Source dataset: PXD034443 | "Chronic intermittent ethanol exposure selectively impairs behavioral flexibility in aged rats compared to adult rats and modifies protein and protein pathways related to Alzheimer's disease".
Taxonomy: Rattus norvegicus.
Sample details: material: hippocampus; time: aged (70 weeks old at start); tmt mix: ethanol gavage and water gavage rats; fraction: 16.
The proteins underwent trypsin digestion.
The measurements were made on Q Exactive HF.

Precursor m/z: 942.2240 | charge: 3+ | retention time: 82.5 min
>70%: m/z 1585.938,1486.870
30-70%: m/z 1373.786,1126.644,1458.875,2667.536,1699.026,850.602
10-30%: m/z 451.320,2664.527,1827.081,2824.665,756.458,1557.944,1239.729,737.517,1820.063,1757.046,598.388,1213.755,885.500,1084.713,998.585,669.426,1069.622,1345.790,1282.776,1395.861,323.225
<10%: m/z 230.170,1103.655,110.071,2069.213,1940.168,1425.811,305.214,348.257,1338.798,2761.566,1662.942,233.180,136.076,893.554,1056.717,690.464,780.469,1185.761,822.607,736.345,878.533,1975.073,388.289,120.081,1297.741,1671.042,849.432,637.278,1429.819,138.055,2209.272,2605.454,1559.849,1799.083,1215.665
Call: (tmtpro)-K(tmtpro)IPHEC(cam)LVIGALESAFK(tmtpro), 99%
Modifications: a TMTpro tag on the N-terminus, a TMTpro tag on K1, carbamidomethylation on C6 and a TMTpro tag on K17 | Formula: C111[13C]21H217N25[15N]6O33S | Error: -0.0 ppm | Share of listed intensity explained: 75%
Fragment ions:
110.071 immonium H
120.081 immonium F
305.214 whole tag
451.320 y1
598.388 y2
637.278 internal-PHEC(cam)L
669.426 y3
736.345 internal-PHEC(cam)LV
737.517 b1
756.458 y4
822.607 a2
850.602 b2
878.533 b10^2
885.500 y5
998.585 y6
1056.717 a4
1069.622 y7
1084.713 b4
1126.644 y8
1185.761 a5
1213.755 b5
1239.729 y9
1338.798 y10
1345.790 a6
1373.786 b6
1458.875 a7
1486.870 b7
1557.944 a8
1585.938 b8
1699.026 b9
1799.083 a11
1827.081 b11
1940.168 b12
1975.073 y15
2069.213 b13
2209.272 b15-H2O
2824.665 p